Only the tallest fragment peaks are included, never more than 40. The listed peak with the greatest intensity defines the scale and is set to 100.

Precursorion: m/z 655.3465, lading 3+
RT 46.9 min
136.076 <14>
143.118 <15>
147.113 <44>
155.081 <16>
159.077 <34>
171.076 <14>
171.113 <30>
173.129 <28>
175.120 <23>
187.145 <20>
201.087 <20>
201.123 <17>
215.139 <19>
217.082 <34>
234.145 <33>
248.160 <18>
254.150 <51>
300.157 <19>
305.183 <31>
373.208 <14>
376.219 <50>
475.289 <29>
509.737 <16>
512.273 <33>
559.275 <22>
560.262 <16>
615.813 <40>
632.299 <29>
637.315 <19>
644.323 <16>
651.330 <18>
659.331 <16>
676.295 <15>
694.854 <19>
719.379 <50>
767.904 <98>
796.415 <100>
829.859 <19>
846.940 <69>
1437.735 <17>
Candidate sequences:
#1 ASLTGPPENTREHVVAASK	99%
Modified residues: none | Formula: C83H138N26O29 | Calculated monoisotopic mass: 1963.0123 Da | Explained intensity: 63% | Cleavages seen: 10 of 18 | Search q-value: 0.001 | Protein's organism: Caenorhabditis elegans | Stretches of unproven order: A1-S2, P7-V14
Peaks accounted for: y1 = 147.113, y2 = 234.145, y3 = 305.183, y4 = 376.219, y5 = 475.289, y13++ = 719.379, y14++ = 767.904, y15++ = 796.415, y16++ = 846.940, b2 = 159.077, b4 = 373.208, b3-H2O = 254.150, internal-VA-CO = 143.118, internal-GP = 155.081, internal-VA = 171.113, internal-SL-CO = 173.129, internal-LT-CO = 187.145, internal-SL = 201.123, internal-LT = 215.139

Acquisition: Species listed for the study: Caenorhabditis elegans and Homo sapiens. Protein cleavage by trypsin. Setup: Q Exactive HF, HCD.